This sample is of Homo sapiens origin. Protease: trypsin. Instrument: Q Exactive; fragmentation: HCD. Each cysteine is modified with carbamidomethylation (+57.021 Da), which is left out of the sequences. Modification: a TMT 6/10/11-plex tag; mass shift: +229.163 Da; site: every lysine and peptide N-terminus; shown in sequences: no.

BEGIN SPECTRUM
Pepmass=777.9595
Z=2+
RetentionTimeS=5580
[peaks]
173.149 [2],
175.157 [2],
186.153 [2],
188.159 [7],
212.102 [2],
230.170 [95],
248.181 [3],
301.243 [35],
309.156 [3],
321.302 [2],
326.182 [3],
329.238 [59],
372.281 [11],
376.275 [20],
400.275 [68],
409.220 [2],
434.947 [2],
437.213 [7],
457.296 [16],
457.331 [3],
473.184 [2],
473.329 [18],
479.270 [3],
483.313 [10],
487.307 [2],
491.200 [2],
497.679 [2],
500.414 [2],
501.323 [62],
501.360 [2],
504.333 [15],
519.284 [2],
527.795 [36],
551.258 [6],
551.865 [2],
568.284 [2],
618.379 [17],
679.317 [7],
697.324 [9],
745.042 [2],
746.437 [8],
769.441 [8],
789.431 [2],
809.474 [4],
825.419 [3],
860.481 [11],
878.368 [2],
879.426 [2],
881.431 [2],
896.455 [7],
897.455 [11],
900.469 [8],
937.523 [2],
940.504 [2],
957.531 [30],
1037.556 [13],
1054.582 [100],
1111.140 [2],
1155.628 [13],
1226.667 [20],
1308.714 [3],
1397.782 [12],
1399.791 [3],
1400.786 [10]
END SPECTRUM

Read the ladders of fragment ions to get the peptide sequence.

Precursor (2+) at m/z 777.9595: neutral mass 1553.904 Da.

For the y series, read from the C-terminus and start from water plus a proton (19.018):
y1 376.275: +357.257 = K(+229.16)
y2 504.333: +128.058 = Q
y3 618.379: +114.046 = N
y4 746.437: +128.058 = Q
y5 860.481: +114.044 = N
y6 957.531: +97.050 = P
y7 1054.582: +97.051 = P
y8 1155.628: +101.046 = T
y9 1226.667: +71.039 = A
Difference between MH+ and the last y ion: 328.24 = V with the terminal +229.16

b fragments, read from the N-terminus, starting with one proton (1.007):
b1 329.238: +328.231 = V with the terminal +229.16
b2 400.275: +71.037 = A
b3 501.323: +101.048 = T
b ion 809.474: +308.151 = residues not identified by this step
b ion 937.523: +128.049 = Q
Step from the final b ion to the whole peptide (MH+ - H2O): 599.38 = residues not identified by this step

The matching sequence is VATPPNQNQK, which has a calculated mass of 1553.893 Da.

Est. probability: 90%
Annotation: {"y1": 376.275, "y2": 504.333, "y3": 618.379, "y4": 746.437, "y5": 860.481, "y6": 957.531, "y6++": 479.270, "y7": 1054.582, "y7++": 527.795, "y8": 1155.628, "y9": 1226.667, "b1": 329.238, "b2": 400.275, "b3": 501.323, "b6": 809.474, "b7": 937.523, "y2-NH3": 487.307, "y6-NH3": 940.504, "y7-NH3": 1037.556, "y7-NH3++": 519.284, "b3-H2O": 483.313, "a1": 301.243, "a2": 372.281, "a3": 473.329, "p-NH3++": 769.441, "int PN": 212.102, "int PPN": 309.156, "int PPNQ": 437.213, "int PPNQN": 551.258, "int PPNQNQ": 679.317, "tag ion": 230.170}